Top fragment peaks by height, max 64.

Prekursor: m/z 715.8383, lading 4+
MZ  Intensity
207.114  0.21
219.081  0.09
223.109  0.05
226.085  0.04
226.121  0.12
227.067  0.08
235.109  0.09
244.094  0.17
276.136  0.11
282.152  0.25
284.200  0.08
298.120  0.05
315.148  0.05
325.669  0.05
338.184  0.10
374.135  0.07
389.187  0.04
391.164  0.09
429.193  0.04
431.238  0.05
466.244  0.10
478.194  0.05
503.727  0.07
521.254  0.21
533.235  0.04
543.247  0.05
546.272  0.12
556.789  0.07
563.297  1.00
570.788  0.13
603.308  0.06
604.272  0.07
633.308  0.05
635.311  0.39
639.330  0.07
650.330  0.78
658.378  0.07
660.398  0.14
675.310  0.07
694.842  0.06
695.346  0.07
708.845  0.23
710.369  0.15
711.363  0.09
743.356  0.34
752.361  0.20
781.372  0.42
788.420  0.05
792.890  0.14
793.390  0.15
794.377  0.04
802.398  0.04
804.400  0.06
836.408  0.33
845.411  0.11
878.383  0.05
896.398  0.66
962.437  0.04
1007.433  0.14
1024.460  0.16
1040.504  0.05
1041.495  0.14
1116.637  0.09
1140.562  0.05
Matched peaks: y2 +YR at 338.184, y3 +Q at 466.244, y4 +P at 563.297, y4^2 at 282.152, y5 +S at 650.330, y5^2 at 325.669, y6 +M at 781.372, y7 +D at 896.398, y8 +Q at 1024.460, b3 +AIV at 284.200, b4 +M[+15.9949] at 431.238, b6 +AH at 639.330, b7 +A at 710.369, b10 +PD[-18.0106]H at 1041.495, b10^2 at 521.254, b11 +V at 1140.562, b11^2 at 570.788, b12^2 +E at 635.311, b13^2 +F at 708.845, b14^2 +S at 752.361, b16^2 +VS at 845.411, y4-17 at 546.272, y5-17 at 633.308, y7-18 at 878.383, y8-17 at 1007.433, y8-18^2 at 503.727, b14-18^2 at 743.356, b15-18^2 at 792.890, b16-18^2 at 836.408, int(FS-28) at 207.114, int(M[+15.9949]A) at 219.081, int(PQ) at 226.121, int(FS) at 235.109, int(QD) at 244.094, int(FQ) at 276.136, int(PQY) at 389.187, int(FQD) at 391.164, int(SFQD) at 478.194, b15-18^2 isotope at 793.390
Best candidate: AIVM[+15.9949]AHAPD[-18.0106]HVEFSVSFQDMSPQYR (moderate, 80%)
Measured neutral mass: 2859.324 Da

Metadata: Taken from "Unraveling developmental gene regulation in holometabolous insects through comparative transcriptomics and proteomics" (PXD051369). The analysed material came from Bombyx mori. Sample details: material: whole animal; time: egg, freshly laid (white); stage: egg. The peptides come from proteins digested with trypsin. How were the spectra acquired? On Orbitrap Exploris 480, using HCD.